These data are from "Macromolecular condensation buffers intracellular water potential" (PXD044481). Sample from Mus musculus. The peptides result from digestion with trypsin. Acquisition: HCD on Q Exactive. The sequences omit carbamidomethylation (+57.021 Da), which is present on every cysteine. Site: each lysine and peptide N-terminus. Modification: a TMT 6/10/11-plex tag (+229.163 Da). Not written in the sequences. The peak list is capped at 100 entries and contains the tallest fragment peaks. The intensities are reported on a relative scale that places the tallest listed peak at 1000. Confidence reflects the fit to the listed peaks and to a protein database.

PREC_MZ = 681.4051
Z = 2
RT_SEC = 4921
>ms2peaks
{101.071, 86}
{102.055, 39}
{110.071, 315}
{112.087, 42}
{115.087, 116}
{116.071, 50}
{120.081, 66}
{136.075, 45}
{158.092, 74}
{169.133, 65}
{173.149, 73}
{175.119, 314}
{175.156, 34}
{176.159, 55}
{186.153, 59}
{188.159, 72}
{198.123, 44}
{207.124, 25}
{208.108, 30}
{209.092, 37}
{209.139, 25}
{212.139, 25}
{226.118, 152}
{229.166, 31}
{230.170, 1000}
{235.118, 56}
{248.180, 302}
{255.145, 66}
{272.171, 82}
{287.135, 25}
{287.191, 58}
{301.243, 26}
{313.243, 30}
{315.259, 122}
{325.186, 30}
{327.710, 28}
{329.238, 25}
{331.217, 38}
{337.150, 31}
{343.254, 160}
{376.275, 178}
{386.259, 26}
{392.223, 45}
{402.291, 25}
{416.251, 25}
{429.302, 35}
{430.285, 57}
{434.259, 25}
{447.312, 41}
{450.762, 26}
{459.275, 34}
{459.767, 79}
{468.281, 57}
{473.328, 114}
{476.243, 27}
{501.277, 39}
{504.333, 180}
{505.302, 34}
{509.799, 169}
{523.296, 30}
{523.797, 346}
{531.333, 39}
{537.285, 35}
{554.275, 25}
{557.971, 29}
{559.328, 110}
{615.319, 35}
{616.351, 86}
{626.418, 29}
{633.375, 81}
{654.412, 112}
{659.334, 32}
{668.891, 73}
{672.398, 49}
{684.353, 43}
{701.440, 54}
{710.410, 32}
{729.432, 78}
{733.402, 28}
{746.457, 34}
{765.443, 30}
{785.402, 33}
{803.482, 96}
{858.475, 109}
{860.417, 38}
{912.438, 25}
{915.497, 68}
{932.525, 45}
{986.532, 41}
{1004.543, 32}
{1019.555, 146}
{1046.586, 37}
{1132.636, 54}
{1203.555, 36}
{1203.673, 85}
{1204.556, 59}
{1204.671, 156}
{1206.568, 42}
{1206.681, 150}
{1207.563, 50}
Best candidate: LSEGLEGAK - 0.99
Elemental formula: C54[13C]8H106N12[15N]2O19
Precursor error: -0.8 ppm
Intensity explained: 37%
Bond coverage: 8 of 8
Species: Mus musculus
Residues the ladder does not order: none
Annotation:
mz,ion
102.055,immonium E
230.170,intact tag
315.259,a1
343.254,b1
376.275,y1
402.291,a2
429.302,y2-H2O
430.285,b2
447.312,y2
501.277,y8-H2O++
504.333,y3
531.333,a3
559.328,b3
616.351,b4
633.375,y4
672.398,prec-H2O++
701.440,a5
729.432,b5
746.457,y5
803.482,y6
858.475,b6
915.497,b7
932.525,y7
986.532,b8
1019.555,y8